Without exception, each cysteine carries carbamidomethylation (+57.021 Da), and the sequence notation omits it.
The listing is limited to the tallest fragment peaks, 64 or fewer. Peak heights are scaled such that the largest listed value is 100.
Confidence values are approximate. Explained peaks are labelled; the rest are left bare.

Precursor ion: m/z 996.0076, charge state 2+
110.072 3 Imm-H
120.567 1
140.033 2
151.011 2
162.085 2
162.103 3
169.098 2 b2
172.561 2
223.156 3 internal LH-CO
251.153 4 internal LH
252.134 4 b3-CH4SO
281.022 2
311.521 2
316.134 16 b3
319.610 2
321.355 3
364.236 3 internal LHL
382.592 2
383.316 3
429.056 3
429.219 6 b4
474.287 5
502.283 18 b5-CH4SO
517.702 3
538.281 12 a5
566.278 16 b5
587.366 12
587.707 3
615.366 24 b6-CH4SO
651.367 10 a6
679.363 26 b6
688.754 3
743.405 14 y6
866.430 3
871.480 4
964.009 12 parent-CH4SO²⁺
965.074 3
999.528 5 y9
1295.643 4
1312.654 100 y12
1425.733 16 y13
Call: PAM[Oxidation]LHLPSEQGAPETLQR
Estimated confidence: highly likely, 90%
Modifications: oxidation on M3
Formula: C85H139N25O28S
Intensity explained: 81%
Bonds covered: 7 of 17
Protein match: NF-kappa-B essential modulator (IKBKG, Q9Y6K9)
Taxon: Homo sapiens

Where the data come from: This one is from Homo sapiens. Digestion enzyme: trypsin. The fragmentation method was HCD.